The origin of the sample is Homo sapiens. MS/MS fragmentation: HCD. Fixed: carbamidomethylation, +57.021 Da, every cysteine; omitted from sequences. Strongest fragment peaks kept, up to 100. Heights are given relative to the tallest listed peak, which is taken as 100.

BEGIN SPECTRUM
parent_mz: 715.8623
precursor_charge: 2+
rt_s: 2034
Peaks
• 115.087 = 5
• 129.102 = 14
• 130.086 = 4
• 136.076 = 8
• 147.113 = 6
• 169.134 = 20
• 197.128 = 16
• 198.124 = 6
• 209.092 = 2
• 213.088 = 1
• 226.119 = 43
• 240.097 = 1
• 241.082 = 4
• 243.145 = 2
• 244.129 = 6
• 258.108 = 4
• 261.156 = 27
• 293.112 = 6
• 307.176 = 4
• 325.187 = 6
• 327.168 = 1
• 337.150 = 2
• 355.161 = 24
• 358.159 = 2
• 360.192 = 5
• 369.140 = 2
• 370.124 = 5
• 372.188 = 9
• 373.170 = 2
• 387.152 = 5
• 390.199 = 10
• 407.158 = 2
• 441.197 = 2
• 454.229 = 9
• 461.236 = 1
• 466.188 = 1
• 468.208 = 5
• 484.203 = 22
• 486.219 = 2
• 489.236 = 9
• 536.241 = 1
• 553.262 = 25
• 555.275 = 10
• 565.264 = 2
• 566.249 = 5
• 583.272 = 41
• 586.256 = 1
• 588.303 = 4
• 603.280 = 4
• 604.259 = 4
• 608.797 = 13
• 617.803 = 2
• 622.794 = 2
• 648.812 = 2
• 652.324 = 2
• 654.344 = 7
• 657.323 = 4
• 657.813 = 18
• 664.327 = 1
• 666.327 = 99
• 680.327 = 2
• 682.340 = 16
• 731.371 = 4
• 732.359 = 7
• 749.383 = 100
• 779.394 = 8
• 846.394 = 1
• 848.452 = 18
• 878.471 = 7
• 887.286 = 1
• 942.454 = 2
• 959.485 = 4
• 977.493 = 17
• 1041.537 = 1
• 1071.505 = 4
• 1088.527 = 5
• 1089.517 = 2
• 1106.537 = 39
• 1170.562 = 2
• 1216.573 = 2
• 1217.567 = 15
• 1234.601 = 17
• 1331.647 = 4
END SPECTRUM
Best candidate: VPQEEVPVYENK
Match probability: 99%
Next best: n/a
Elemental formula: C64H99N15O22
Precursor mass error: +0.8 ppm
Matched intensity: 93%
Source protein: Partner of Y14 and mago (PYM1, Q9BRP8)
Taxon: Homo sapiens
Explained peaks: 749.383 is y6 | 666.327 is y11++ | 226.119 is internal PQ | 583.272 is b5 | 1106.537 is y9 | 261.156 is y2 | 553.262 is y4 | 355.161 is internal PQE | 484.203 is internal PQEE | 169.134 is a2 | 657.813 is y11-NH3++ | 848.452 is y7 | 1234.601 is y10 | 977.493 is y8 | 682.340 is b6 | 197.128 is b2 | 1217.567 is y10-NH3 | 129.102 is y1-H2O | 608.797 is y10-H2O++ | 555.275 is a5 | 390.199 is y3 | 489.236 is internal PVYE | 454.229 is b4 | 372.188 is y3-H2O | 779.394 is b7 | 136.076 is imm Y | 654.344 is a6 | 732.359 is y6-NH3 | 198.124 is internal PQ-CO | 147.113 is y1 | 244.129 is y2-NH3 | 293.112 is internal YE | 325.187 is b3 | 1088.527 is y9-H2O | 360.192 is internal PVY | 387.152 is internal QEE | 566.249 is b5-NH3 | 258.108 is internal QE | 307.176 is b3-H2O | 1331.647 is y11 | 603.280 is internal PVYEN | 657.323 is y11-H2O++ | 731.371 is y6-H2O | 130.086 is y1-NH3 | 959.485 is y8-H2O | 337.150 is internal PQE-H2O | 617.803 is y10++ | 1216.573 is y10-H2O | 652.324 is y5 | 565.264 is b5-H2O | 373.170 is y3-NH3 | 407.158 is internal YEN | 1089.517 is y9-NH3 | 486.219 is internal QEEV | 358.159 is internal EEV | 1170.562 is b10 | 369.140 is internal QEE-H2O | 243.145 is y2-H2O | 680.327 is internal PQEEVP | 536.241 is y4-NH3 | 664.327 is b6-H2O | 240.097 is internal QE-H2O